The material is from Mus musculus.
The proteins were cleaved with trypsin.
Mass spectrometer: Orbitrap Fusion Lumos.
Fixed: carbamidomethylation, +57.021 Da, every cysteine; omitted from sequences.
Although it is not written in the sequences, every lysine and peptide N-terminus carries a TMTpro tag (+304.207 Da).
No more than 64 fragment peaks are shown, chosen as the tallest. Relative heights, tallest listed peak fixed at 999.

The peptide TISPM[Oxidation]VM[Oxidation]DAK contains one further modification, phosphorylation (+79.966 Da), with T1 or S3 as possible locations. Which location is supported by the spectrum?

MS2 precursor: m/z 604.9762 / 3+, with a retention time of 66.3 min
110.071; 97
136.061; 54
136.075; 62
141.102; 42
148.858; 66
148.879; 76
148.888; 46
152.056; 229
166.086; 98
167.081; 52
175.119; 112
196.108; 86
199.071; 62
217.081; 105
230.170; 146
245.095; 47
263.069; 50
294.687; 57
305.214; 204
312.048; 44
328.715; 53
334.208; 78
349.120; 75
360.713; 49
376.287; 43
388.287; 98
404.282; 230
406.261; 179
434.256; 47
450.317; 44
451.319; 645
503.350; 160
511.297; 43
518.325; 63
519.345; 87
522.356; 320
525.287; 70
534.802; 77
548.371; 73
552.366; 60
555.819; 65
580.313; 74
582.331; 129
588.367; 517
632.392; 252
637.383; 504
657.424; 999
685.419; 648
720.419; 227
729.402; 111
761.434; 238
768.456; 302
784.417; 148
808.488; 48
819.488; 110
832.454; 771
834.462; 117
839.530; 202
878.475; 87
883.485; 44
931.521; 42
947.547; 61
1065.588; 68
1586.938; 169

The answer is S3, corresponding to TIS[Phospho]PM[Oxidation]VM[Oxidation]DAK. Evidence: b1 at 406.261 and b2 at 519.345. Fits S3. Does not fit T1.

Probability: 99%
Annotated peaks: {"b5-H3PO4": 832.454, "b4-H3PO4": 685.419, "y1": 451.319, "b3-H3PO4": 588.367, "y3": 637.383, "y2": 522.356, "y4-CH4SO": 720.419, "intact tag": 305.214, "b1": 406.261, "y4": 784.417, "y5-CH4SO": 819.488, "b2": 519.345, "y5": 883.485, "b6-H3PO4": 931.521}